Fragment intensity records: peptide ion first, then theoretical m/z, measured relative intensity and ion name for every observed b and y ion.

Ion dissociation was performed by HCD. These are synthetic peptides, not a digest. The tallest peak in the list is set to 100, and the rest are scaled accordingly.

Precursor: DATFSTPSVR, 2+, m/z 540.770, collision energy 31
175.119 (5) (y1)
187.071 (24) (b2)
274.187 (1) (y2)
280.164 (1) (y5 2+)
288.119 (23) (b3)
361.219 (1) (y3)
435.187 (1) (b4)
447.738 (1) (y8 2+)
458.272 (40) (y4)
522.219 (1) (b5)
559.320 (25) (y5)
646.352 (100) (y6)
793.420 (56) (y7)
894.468 (17) (y8)

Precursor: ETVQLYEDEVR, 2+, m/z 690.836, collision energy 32
175.119 (11) (y1)
231.098 (16) (b2)
274.187 (18) (y2)
330.166 (4) (b3)
403.230 (16) (y3)
405.685 (2) (y6 2+)
458.225 (5) (b4)
518.257 (20) (y4)
571.309 (2) (b5)
647.299 (35) (y5)
810.363 (100) (y6)
923.447 (73) (y7)
1051.505 (38) (y8)
1150.574 (12) (y9)
1251.622 (1) (y10)

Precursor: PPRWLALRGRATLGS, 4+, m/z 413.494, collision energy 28
106.050 (5) (y1)
163.071 (1) (y2)
409.236 (3) (y8 2+)
459.274 (1) (b12 3+)
486.288 (1) (y13 3+)
496.969 (2) (b13 3+)
501.296 (2) (y10 2+)
515.976 (9) (b14 3+)
518.639 (100) (y14 3+)
557.838 (1) (y11 2+)
650.878 (1) (y12 2+)
688.407 (1) (b12 2+)

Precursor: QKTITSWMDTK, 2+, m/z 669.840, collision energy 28
147.113 (19) (y1)
248.160 (87) (y2)
257.161 (11) (b2)
358.208 (7) (b3)
363.187 (11) (y3)
494.228 (17) (y4)
605.810 (13) (y10 2+)
680.307 (15) (y5)
767.339 (41) (y6)
868.387 (77) (y7)
981.471 (36) (y8)
1082.519 (100) (y9)
1091.519 (6) (b9)

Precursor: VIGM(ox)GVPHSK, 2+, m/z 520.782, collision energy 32
147.113 (4) (y1)
213.160 (26) (b2)
234.145 (7) (y2)
270.181 (11) (b3)
371.204 (4) (y3)
386.195 (7) (y7 2+)
414.705 (16) (y8 2+)
417.217 (4) (b4)
468.257 (79) (y4)
471.247 (23) (y9 2+)
474.238 (5) (b5)
567.325 (2) (y5)
573.307 (3) (b6)
624.346 (25) (y6)
771.382 (6) (y7)
807.418 (2) (b8)
828.403 (100) (y8)
941.487 (5) (y9)

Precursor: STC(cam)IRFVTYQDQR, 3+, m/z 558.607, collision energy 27
175.119 (3) (y1)
189.087 (22) (b2)
273.635 (2) (y4 2+)
303.178 (39) (y2)
309.655 (3) (b5 2+)
349.118 (3) (b3)
355.167 (8) (y5 2+)
383.189 (4) (b6 2+)
405.691 (4) (y6 2+)
418.204 (14) (y3)
432.723 (3) (b7 2+)
455.225 (1) (y7 2+)
483.247 (4) (b8 2+)
546.263 (31) (y4)
564.779 (1) (b9 2+)
606.810 (13) (y9 2+)
618.303 (6) (b5)
628.808 (1) (b10 2+)
663.352 (25) (y10 2+)
709.326 (25) (y5)
743.367 (100) (y11 2+)
765.371 (11) (b6)
793.891 (6) (y12 2+)
810.374 (30) (y6)
864.440 (9) (b7)
909.442 (1) (y7)
965.487 (8) (b8)
1056.511 (1) (y8)
1128.551 (2) (b9)

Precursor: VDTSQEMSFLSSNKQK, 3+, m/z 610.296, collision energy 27
147.113 (19) (y1)
215.103 (34) (b2)
275.171 (3) (y2)
316.150 (5) (b3)
346.190 (3) (y6 2+)
402.732 (3) (y7 2+)
476.267 (3) (y8 2+)
517.309 (2) (y4)
519.783 (4) (y9 2+)
585.303 (9) (y10 2+)
604.341 (5) (y5)
649.824 (13) (y11 2+)
691.373 (20) (y6)
713.853 (18) (y12 2+)
757.369 (38) (y13 2+)
804.457 (12) (y7)
807.893 (100) (y14 2+)
865.407 (75) (y15 2+)
951.526 (4) (y8)
1038.558 (11) (y9)
1169.598 (6) (y10)
1298.641 (4) (y11)

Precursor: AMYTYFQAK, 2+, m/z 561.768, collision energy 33
147.113 (8) (y1)
203.085 (46) (b2)
218.150 (20) (y2)
328.674 (1) (y5 2+)
346.208 (26) (y3)
366.148 (5) (b3)
460.729 (1) (y7 2+)
467.196 (4) (b4)
493.277 (60) (y4)
656.340 (78) (y5)
757.388 (99) (y6)
920.451 (100) (y7)
1051.492 (4) (y8)

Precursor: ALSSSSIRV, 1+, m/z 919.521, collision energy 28
274.187 (14) (y2)
387.271 (23) (y3)
446.225 (16) (b5)
646.341 (28) (b7)
802.442 (100) (b8)

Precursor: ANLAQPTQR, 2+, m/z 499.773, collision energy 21
186.087 (38) (b2)
299.171 (42) (b3)
303.178 (1) (y2)
315.172 (3) (y5 2+)
350.690 (1) (y6 2+)
370.208 (29) (b4)
404.225 (2) (y3)
407.233 (16) (y7 2+)
464.254 (4) (y8 2+)
498.267 (25) (b5)
501.278 (100) (y4)
595.320 (1) (b6)
629.337 (57) (y5)
696.367 (1) (b7)
700.374 (58) (y6)
813.458 (19) (y7)
824.426 (1) (b8)

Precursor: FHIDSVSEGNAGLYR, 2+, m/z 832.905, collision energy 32
175.119 (10) (y1)
285.135 (100) (b2)
398.219 (29) (b3)
513.246 (5) (b4)
750.389 (16) (y7)
759.371 (15) (y14 2+)
879.432 (9) (y8)
966.464 (28) (y9)
1065.532 (7) (y10)
1152.564 (27) (y11)
1267.591 (47) (y12)
1380.675 (48) (y13)

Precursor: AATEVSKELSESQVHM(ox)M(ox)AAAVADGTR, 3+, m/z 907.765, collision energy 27
175.119 (13) (y1)
244.129 (8) (b3)
333.188 (72) (y3)
373.172 (32) (b4)
472.240 (21) (b5)
519.252 (12) (y5)
559.272 (10) (b6)
563.255 (9) (y11 2+)
631.784 (46) (y12 2+)
681.319 (10) (y13 2+)
689.358 (8) (y7)
760.395 (26) (y8)
788.864 (33) (y15 2+)
798.897 (21) (b15 2+)
816.410 (33) (b8)
831.432 (10) (y9)
853.385 (8) (y16 2+)
872.415 (35) (b16 2+)
896.901 (45) (y17 2+)
929.494 (20) (b9)
953.443 (44) (y18 2+)
978.467 (11) (y10)
1017.965 (58) (y19 2+)
1052.488 (11) (b20 2+)
1082.012 (38) (y20 2+)
1125.528 (100) (y21 2+)
1175.062 (25) (y22 2+)
1195.054 (12) (b23 2+)
1262.562 (12) (y12)
1459.728 (11) (b14)

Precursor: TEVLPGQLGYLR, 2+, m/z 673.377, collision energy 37
175.119 (6) (y1)
231.098 (100) (b2)
288.203 (1) (y2)
330.166 (31) (b3)
375.219 (1) (y6 2+)
443.250 (1) (b4)
451.266 (1) (y3)
452.256 (6) (y8 2+)
508.288 (7) (y4)
508.798 (1) (y9 2+)
621.372 (5) (y5)
749.430 (2) (y6)
806.452 (10) (y7)
903.505 (83) (y8)
1016.589 (9) (y9)
1115.657 (6) (y10)

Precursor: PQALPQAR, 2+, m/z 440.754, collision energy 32
175.119 (31) (y1)
226.119 (51) (b2)
236.137 (6) (y4 2+)
246.156 (3) (y2)
297.156 (37) (b3)
374.215 (3) (y3)
392.227 (3) (y7 2+)
410.240 (9) (b4)
471.267 (70) (y4)
584.352 (24) (y5)
655.389 (100) (y6)
783.447 (41) (y7)